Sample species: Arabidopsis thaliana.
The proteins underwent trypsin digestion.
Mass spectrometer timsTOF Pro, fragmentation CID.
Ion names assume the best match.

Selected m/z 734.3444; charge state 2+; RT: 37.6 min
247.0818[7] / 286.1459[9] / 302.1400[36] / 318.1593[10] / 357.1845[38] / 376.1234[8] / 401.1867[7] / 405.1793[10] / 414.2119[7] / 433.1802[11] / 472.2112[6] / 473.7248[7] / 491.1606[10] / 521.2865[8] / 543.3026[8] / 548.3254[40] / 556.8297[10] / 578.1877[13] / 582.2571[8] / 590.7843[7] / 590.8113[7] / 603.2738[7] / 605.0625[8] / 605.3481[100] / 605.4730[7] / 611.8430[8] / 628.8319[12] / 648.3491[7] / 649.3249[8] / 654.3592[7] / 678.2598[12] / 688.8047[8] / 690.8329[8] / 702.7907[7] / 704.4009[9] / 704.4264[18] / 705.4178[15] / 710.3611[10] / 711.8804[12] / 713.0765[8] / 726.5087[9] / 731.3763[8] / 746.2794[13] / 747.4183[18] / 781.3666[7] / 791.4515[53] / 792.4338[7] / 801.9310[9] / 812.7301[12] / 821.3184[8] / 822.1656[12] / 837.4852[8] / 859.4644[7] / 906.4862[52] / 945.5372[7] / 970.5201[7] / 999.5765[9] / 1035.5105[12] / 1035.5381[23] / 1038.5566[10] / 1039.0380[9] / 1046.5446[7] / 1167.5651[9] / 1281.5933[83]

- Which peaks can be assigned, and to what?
  302.14 is b3, 376.12 is DME internal, 433.18 is b4, 548.33 is y4, 605.35 is y5, 690.83 is y12(2+), 746.28 is b7-H2O, 791.45 is y7, 906.49 is y8, 1281.59 is y11

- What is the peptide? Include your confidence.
  SVDMEDSVGPLYR, 99%

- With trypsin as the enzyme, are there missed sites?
  None were missed.

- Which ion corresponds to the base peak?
  The annotation at m/z 605.3481 is y5, which stands for the last 5 residues (GPLYR), charge 1+.